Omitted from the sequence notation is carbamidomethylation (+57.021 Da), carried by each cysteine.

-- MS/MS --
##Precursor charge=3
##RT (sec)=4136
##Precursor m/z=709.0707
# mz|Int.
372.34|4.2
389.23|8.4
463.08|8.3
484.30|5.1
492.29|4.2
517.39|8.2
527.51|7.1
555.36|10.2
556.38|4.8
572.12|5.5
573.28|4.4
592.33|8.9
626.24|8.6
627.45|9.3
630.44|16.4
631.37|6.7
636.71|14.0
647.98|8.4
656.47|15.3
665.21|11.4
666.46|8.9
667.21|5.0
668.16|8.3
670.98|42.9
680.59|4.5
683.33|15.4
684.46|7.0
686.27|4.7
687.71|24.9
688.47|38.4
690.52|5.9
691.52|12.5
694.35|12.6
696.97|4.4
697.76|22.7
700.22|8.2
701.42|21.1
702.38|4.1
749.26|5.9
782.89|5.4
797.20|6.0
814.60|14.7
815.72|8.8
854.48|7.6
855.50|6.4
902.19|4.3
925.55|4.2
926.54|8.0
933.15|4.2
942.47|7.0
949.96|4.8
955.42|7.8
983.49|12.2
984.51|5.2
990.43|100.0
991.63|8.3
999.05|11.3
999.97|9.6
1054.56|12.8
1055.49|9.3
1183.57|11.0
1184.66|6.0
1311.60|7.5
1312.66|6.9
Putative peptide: NASSLLDLLGSENLKAKPVR
Confidence in the match: probable
Close rivals: n/a
Formula: C92H161N27O30
Mass error: +0.0 ppm
Share of listed intensity explained: 19%
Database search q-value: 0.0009
Protein: protein-glutamine gamma-glutamyltransferase (Tgm7, A2ART8)
Protein positions: 472-491
Organism: Mus musculus
Measured neutral mass: 2124.190 Da
Order not fixed by the main ion series: A2-D7, L9-S11, N13-P18, V19-R20
Matched peaks:
- y8, 925.55
- y9, 1054.56
- y12^2, 656.47
- y19^3, 670.98
- b7, 701.42
- b18^2, 926.54
- y6-H2O, 680.59
- b7-H2O, 683.33
- b7 M+1, 702.38
- y9 M+1, 1055.49

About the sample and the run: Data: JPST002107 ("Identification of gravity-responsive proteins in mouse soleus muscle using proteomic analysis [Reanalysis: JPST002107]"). Organism: Mus musculus. Cleaved with trypsin. The instrument in this experiment was LTQ Orbitrap Elite; ions were fragmented by CID. Fragment m/z values are accurate only to about 0.5.